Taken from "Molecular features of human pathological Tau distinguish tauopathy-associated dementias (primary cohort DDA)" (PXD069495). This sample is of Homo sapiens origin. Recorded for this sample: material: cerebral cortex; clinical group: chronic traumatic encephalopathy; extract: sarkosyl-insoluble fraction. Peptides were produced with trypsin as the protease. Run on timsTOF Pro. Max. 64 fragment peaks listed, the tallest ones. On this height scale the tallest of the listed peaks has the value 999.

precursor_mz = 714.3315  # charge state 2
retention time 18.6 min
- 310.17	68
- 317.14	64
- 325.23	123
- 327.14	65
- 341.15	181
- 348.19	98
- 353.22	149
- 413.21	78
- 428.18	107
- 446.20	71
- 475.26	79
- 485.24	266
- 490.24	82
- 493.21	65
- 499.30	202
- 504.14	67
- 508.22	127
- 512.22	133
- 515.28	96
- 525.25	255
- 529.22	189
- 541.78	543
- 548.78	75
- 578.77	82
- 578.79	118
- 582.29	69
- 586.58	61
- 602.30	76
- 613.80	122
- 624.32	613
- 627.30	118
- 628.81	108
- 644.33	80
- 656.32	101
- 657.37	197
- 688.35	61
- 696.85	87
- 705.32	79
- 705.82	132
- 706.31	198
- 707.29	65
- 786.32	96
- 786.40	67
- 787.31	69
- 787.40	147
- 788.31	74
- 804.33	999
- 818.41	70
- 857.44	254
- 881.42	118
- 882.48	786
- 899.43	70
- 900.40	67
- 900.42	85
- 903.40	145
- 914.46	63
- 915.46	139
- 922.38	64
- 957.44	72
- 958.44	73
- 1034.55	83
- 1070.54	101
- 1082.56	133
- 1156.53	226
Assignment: C[Propionamide]PPGVVPAC[Trioxidation]HNSK
Chance of being right: 0.85
Could also be: something else (confidence 0.15)
Calculated monoisotopic mass: 1426.6333 Da
Precursor error: +10.6 ppm
Bond coverage: 7 of 12
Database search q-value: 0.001
Protein: Fatty acid synthase (FASN, P49327)
Protein positions: 634-646
Organism: Homo sapiens
Measured neutral mass: 1426.648 Da
Order taken from the database: P3-V5, A8-C9, N11-K13
Assigned peaks: 348.19 [y_3], 353.22 [PGVV internal], 485.24 [y_4], 525.25 [b_5], 578.77 [y_11^2], 624.32 [b_6], 627.30 [y_12^2], 705.32 [parent-H2O^2], 705.82 [parent-NH3^2], 706.31 [parent-NH3^2 iso1], 707.29 [y_6], 786.32 [y_7-H2O], 787.31 [y_7-NH3], 804.33 [y_7], 903.40 [y_8], 1156.53 [y_11]